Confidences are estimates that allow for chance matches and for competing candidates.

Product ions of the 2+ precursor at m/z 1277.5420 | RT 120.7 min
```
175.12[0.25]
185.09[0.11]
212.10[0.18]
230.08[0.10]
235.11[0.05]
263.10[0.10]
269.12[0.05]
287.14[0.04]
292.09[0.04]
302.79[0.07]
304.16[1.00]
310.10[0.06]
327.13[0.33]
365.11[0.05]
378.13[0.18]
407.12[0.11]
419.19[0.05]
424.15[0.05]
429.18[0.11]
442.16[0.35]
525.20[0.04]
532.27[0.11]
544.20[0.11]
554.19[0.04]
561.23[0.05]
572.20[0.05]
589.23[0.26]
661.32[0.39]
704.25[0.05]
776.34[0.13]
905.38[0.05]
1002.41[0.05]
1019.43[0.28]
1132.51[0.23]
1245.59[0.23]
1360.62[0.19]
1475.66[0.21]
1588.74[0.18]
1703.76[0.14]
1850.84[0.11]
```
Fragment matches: 175.12 (y_1); 304.16 (y_2); 419.19 (y_3); 532.27 (y_4); 661.32 (y_5); 776.34 (y_6); 905.38 (y_7); 1019.43 (y_8); 1132.51 (y_9); 1245.59 (y_10); 1360.62 (y_11); 1475.66 (y_12); 1588.74 (y_13); 1703.76 (y_14); 1850.84 (y_15); 327.13 (b_3); 442.16 (b_4); 589.23 (b_5); 704.25 (b_6); 287.14 (y_2-NH3); 1002.41 (y_8-NH3); 310.10 (b_3-NH3); 424.15 (b_4-H2O); 572.20 (b_5-NH3); 185.09 (a_2); 561.23 (a_5); 212.10 (internal PN); 230.08 (internal ND); 235.11 (internal DF-CO); 263.10 (internal DF); 378.13 (internal DFD); 525.20 (internal DFDF)
Ranking:
1) DPNDFDFDIDDLINEDELDER | almost certain
Mods: none
Chemical formula: C108H156N26O46
Calculated monoisotopic mass: 2553.0667 Da
Bonds covered: 18 of 20
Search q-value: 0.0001
Source protein: ER export of PMA1 protein 1 (EXP1, Q07541)
Residues: 107-127
Protein's organism: Saccharomyces cerevisiae
Order taken from the database: D1-N3

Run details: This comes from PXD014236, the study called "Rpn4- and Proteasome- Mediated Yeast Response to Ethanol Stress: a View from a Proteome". The sample under study is from Saccharomyces cerevisiae. Sample conditions: medium: YPD. Protease: trypsin. The mass spectrometer used for acquisition was Q Exactive HF.